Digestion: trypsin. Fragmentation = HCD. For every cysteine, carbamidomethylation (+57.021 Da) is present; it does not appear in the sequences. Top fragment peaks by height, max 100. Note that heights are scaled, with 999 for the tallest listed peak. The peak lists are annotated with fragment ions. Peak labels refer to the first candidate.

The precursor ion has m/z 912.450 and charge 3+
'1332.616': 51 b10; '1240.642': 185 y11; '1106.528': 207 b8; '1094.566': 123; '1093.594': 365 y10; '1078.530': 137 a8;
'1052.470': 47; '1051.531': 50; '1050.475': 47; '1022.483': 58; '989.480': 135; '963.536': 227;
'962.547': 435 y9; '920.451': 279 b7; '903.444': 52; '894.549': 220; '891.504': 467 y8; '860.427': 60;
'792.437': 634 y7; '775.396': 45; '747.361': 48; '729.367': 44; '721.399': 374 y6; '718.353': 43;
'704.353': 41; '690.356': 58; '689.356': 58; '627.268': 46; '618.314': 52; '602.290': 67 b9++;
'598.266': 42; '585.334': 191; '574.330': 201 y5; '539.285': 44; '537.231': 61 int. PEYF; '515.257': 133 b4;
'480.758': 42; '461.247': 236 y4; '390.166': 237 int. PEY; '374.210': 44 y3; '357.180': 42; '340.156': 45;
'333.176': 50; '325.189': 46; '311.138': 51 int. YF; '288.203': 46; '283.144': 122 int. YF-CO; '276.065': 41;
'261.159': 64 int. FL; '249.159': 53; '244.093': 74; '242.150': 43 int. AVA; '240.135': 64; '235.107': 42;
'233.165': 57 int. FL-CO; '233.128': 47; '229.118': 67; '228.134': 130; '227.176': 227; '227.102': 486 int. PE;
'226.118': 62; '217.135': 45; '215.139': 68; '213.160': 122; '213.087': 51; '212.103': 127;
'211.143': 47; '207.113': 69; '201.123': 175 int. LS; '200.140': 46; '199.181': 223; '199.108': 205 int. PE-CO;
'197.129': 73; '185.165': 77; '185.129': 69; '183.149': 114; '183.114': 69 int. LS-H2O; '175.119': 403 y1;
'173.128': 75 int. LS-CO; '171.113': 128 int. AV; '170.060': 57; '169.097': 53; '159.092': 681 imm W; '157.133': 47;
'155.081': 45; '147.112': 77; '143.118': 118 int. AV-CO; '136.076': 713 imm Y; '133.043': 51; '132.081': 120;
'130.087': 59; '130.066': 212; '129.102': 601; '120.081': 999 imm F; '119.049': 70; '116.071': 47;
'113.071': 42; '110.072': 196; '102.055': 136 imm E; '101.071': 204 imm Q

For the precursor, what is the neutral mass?
Multiplying (m/z − 1.00728) by 3 gives a neutral mass of 2734.328 Da.

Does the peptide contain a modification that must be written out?
No, none to report.

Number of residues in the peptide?
Residues: 22.

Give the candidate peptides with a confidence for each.
KRDDYLEWPEYFMAVAFLSAQR
How sure: 99%

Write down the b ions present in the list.
b4, b7, b8, b9 and b10.